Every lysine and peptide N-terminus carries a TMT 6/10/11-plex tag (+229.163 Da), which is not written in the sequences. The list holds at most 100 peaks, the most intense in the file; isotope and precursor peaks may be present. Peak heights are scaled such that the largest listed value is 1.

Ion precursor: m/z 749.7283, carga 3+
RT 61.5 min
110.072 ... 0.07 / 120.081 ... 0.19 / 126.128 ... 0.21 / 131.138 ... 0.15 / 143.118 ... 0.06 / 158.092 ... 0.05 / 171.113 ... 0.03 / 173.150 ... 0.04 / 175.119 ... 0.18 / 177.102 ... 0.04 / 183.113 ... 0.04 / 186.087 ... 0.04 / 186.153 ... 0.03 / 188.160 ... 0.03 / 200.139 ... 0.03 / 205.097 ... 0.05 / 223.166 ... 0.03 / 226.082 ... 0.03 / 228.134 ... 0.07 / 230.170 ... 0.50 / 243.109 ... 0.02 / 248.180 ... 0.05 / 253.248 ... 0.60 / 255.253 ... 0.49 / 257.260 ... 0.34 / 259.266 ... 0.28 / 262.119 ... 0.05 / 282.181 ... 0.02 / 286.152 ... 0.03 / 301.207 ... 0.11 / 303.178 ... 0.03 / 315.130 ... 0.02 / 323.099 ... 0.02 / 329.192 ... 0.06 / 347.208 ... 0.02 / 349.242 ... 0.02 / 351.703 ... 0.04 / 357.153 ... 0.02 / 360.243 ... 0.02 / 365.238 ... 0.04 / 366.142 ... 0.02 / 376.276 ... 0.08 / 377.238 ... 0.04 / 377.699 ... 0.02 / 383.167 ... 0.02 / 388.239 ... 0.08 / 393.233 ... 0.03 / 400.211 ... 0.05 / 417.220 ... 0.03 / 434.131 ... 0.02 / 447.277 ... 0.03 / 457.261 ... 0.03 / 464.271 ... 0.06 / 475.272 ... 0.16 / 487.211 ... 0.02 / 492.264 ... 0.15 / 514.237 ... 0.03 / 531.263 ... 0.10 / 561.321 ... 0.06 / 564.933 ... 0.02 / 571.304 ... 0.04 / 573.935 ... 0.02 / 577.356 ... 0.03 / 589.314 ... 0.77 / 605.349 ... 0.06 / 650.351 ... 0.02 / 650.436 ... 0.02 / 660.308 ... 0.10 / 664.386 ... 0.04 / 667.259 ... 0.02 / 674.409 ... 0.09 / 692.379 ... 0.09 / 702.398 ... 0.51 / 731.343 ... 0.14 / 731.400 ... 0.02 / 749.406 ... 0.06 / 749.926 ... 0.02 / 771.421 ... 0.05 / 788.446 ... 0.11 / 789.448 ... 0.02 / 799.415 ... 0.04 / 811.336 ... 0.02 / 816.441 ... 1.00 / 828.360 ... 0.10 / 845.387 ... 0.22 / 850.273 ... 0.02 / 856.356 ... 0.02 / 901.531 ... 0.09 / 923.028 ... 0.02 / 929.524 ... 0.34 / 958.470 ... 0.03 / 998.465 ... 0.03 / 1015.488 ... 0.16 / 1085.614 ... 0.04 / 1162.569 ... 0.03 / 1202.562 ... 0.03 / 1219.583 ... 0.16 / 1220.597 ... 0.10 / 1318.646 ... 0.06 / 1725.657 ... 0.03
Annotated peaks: y1 +R 175.12, y2 +Q 303.18, y3 +N 417.22, y4 +N 531.26, y5 +E 660.31, y6 +A 731.34, y7 +N 845.39, y8 +I 958.47, y9 +G 1015.49, y10 +F 1162.57, y11 +G 1219.58, y12 +V 1318.65, b1 +A 301.21, b2 +S 388.24, b3 +S 475.27, b4 +N 589.31, b5 +L 702.40, b6 +N 816.44, b7 +L 929.52, b9 +VG 1085.61, y1-NH3 158.09, y2-NH3 286.15, y4-NH3 514.24, y7-NH3 828.36, y9-NH3 998.47, y11-NH3 1202.56, b3-H2O 457.26, b4-H2O 571.30, b6-NH3 799.42, a2 360.24, a3 447.28, a4 561.32, a6 788.45, a7 901.53, internal GI-CO 143.12, internal GI 171.11, internal GF-CO 177.10, internal NA 186.09, internal NL-CO 200.14, internal GF 205.10, internal NL 228.13, internal NQ 243.11, internal GFG 262.12, internal NAE 315.13, internal NNQ 357.15, imm. F 120.08, tag ion 230.17, tag reporter 126.13, tag reporter 131.14, a6 iso1 789.45, y11 iso1 1220.60
Potential peptides: {"ASSNLNLVGFGINAENNQR": 0.99}
Formula: C92[13C]4H156N29[15N]O32
Calculated mass: 2246.1606 Da
Error: +1.1 ppm
Backbone bonds with an ion: 18 of 18
Protein: Cupin type-1 domain-containing protein (KIW84_065582, A0A9D5ACP5)
Taxon: Pisum sativum
Specificity: one end was not made by the enzyme
Order not shown by the fragments: none

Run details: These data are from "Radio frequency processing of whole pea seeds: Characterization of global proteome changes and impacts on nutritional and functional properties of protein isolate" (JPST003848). This one is from Lathyrus oleraceus subsp. oleraceus. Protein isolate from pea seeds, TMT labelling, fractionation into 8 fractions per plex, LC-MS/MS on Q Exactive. Sample details: material: seed protein isolate. The enzyme used for digestion was trypsin. Note that the instrument was Q Exactive.